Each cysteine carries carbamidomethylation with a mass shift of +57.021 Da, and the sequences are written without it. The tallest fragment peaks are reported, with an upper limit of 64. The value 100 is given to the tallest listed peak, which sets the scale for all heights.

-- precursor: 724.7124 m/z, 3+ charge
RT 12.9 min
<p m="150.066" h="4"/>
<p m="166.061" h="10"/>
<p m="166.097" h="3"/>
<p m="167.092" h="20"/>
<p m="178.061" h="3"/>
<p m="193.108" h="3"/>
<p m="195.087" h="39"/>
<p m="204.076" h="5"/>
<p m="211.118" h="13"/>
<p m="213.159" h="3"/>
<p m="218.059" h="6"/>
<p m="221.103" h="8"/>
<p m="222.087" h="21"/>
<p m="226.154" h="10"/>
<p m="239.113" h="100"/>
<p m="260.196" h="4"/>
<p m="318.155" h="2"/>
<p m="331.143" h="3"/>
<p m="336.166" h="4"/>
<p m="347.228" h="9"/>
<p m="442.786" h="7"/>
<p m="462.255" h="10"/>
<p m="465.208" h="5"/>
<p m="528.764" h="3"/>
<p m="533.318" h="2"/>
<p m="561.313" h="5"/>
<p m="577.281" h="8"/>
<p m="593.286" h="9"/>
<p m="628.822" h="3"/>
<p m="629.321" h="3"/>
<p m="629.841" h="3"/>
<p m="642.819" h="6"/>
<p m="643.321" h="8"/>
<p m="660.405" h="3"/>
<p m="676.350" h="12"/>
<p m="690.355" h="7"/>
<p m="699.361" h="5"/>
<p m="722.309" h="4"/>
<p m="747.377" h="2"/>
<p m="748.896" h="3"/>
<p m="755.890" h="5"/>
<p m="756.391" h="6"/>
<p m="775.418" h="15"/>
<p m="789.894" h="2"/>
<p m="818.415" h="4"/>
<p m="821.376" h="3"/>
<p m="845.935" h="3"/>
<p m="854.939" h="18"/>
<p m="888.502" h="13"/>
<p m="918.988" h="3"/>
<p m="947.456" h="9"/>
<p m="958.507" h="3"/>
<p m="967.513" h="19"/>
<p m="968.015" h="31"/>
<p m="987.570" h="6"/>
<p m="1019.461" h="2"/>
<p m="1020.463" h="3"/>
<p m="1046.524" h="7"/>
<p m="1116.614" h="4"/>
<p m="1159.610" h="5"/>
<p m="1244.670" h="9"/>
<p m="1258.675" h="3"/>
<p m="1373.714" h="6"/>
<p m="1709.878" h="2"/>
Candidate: THPKPTHEGAEVIVVDDSIK (very high, 99%)
Modifications: none
Molecular formula: C95H154N26O32
Calculated monoisotopic mass: 2171.1222 Da
Precursor error: -3.2 ppm
Intensity explained: 67%
Bonds covered: 16 of 19
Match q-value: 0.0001
Protein match: Fe-S oxidoreductase (COPRO5265_1239, B5Y9U8)
Protein positions: 404-423
Fragment annotation: 211.118 = a2; 213.159 = VI internal; 221.103 = b2-H2O; 226.154 = PK internal; 239.113 = b2; 260.196 = y2; 318.155 = b3-H2O; 336.166 = b3; 347.228 = y3; 462.255 = y4; 465.208 = PTHE internal; 528.764 = b10 2+; 533.318 = a5; 561.313 = b5; 577.281 = y5; 593.286 = b11 2+; 642.819 = b12 2+; 643.321 = b12 2+ iso1; 676.350 = y6; 690.355 = b13-H2O 2+; 699.361 = b13 2+; 747.377 = y14-NH3 2+; 748.896 = b14 2+; 755.890 = y14 2+; 756.391 = y14 2+ iso1; 775.418 = y7; 845.935 = y16-H2O 2+; 854.939 = y16 2+; 888.502 = y8; 918.988 = y17 2+; 958.507 = y18-H2O 2+; 967.513 = y18 2+; 968.015 = y18 2+ iso1; 987.570 = y9; 1116.614 = y10; 1244.670 = y12; 1373.714 = y13

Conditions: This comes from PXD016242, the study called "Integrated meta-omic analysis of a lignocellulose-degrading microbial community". Recorded for this sample: organism: SEM1b microbial consortium (Ruminiclostridium thermocellum, Coprothermobacter proteolyticus, Methanothermobacter thermautotrophicus and others); material: cells from culture; medium: spruce cellulose medium; time: 18 h. Protease for the digest: trypsin. MS instrument: Q Exactive | fragmentation: HCD.